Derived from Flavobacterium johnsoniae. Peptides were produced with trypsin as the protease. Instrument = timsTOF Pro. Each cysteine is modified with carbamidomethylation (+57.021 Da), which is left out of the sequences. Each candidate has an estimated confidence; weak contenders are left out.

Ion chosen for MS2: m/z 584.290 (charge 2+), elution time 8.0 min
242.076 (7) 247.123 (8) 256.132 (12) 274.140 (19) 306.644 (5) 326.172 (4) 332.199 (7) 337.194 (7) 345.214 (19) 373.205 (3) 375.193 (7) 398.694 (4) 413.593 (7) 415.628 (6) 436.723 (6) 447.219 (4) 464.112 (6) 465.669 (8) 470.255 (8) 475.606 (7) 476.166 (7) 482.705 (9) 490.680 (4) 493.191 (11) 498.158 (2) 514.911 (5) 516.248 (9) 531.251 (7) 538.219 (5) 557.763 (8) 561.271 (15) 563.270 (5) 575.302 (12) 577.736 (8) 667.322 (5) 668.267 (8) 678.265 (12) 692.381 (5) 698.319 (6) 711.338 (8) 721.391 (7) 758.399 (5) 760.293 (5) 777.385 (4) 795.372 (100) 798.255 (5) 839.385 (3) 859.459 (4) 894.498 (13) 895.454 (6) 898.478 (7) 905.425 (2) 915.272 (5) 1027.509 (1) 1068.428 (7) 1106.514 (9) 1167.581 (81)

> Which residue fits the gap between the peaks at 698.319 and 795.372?
Here the gap is 97.053, a match for proline (P) with its residue mass of 97.053.

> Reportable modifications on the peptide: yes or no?
No reportable modification.

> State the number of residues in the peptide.
Peptide length = 12 residues.

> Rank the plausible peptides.
TTAVPHNDAGGK
Confidence: 99%

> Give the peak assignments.
m/z 256.13: b3-H2O
m/z 274.14: b3
m/z 332.20: y4
m/z 345.21: a4
m/z 373.21: b4
m/z 447.22: y5
m/z 470.26: b5
m/z 561.27: y6
m/z 698.32: y7
m/z 795.37: y8

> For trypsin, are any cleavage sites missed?
There are none.

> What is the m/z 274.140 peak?
It is b3 at m/z 274.140: the first 3 residues (TTA), charge 1+.

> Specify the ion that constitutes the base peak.
The peak at m/z 795.372 is the ion y8, which here means the last 8 residues (PHNDAGGK), charge 1+.

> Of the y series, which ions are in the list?
y4, y5, y6, y7 and y8.